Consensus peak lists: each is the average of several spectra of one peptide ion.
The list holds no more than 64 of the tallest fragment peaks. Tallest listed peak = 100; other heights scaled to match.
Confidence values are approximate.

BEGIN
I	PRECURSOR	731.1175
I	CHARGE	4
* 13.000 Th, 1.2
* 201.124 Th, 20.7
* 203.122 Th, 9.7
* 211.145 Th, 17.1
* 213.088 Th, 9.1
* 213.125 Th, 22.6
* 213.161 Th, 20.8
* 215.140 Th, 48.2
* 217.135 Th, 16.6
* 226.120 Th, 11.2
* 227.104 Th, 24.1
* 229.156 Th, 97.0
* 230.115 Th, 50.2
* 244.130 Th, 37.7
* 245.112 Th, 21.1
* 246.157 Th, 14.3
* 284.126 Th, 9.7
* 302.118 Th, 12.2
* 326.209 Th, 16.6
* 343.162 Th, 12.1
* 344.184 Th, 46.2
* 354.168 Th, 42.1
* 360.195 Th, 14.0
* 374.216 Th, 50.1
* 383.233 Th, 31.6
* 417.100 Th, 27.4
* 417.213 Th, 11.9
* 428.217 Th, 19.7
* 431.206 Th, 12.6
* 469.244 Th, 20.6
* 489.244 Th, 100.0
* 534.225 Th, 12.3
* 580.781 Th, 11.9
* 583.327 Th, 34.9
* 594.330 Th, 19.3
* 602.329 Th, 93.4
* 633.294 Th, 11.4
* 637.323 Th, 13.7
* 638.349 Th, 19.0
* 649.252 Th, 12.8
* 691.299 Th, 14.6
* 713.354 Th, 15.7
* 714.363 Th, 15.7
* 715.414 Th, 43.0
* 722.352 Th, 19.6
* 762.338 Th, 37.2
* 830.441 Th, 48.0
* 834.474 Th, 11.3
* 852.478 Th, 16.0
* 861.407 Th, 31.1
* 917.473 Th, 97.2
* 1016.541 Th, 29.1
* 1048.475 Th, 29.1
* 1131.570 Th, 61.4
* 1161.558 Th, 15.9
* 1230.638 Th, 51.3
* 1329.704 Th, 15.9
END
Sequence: VLDDTM(+15.99)AVADILTSMVVDVSDLLDQAR
Confidence: high
Theoretical neutral mass: 2920.4409 Da | Backbone bonds with an ion: 15 of 26 | From protein: Adenylosuccinate synthetase (purA, P0A7D4) | Position in protein: 187-213 | Protein's organism: Escherichia coli | Order taken from the database: V1-L2, D3-M6, A9-M15, A26-R27
Assignments:
ion	m/z
b2	213.161
internal-LT	215.140
y2	246.157
y3	374.216
internal-SMVV	417.213
internal-LDQA	428.217
y4	489.244
y5	602.329
b6	691.299
y6	715.414
b7	762.338
y7	830.441
b8	861.407
y8	917.473
y9	1016.541
y10	1131.570
y11	1230.638
y12	1329.704

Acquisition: Sample from Escherichia coli. Fragmentation | HCD.